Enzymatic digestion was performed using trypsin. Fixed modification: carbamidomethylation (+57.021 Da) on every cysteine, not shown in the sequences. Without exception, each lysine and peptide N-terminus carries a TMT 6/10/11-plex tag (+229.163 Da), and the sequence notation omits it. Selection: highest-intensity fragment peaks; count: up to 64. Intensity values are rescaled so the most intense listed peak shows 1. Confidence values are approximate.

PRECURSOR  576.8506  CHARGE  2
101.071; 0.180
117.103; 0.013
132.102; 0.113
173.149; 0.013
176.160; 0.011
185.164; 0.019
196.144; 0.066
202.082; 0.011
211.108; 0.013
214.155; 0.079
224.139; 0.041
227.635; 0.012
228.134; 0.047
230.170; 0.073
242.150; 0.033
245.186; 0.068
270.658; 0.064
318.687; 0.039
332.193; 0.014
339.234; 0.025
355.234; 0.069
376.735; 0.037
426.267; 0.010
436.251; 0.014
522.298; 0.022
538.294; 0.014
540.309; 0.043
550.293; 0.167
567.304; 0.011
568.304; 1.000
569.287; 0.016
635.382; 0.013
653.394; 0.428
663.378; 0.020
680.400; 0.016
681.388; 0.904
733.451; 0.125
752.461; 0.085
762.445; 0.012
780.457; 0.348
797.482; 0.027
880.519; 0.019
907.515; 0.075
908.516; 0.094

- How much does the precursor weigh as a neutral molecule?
  Neutral mass: 1151.687 Da; formula: (m/z − 1.00728) × 2.

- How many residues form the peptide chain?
  It contains 8 residues.

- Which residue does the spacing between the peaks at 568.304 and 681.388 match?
  With a residue mass of 113.084, leucine or isoleucine (L/I) matches the gap of 113.084.

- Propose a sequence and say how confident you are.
  HSNLVQLL, probability 99%

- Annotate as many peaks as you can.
  568.304 [b3], 681.388 [b4], 653.394 [a4], 780.457 [b5], 101.071 [immonium Q], 550.293 [b3-H2O], 132.102 [y1], 908.516 [b6], 752.461 [a5], 214.155 [internal QL-CO], 230.170 [tag ion], 355.234 [y3-H2O], 245.186 [y2], 228.134 [internal NL], 540.309 [a3], 242.150 [internal QL], 339.234 [a1], 663.378 [b4-H2O], 880.519 [a6], 436.251 [b2-H2O], 332.193 [b4-H2O(2+)], 762.445 [b5-H2O], 202.082 [internal SN], 426.267 [a2]

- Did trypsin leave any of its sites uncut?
  No, none.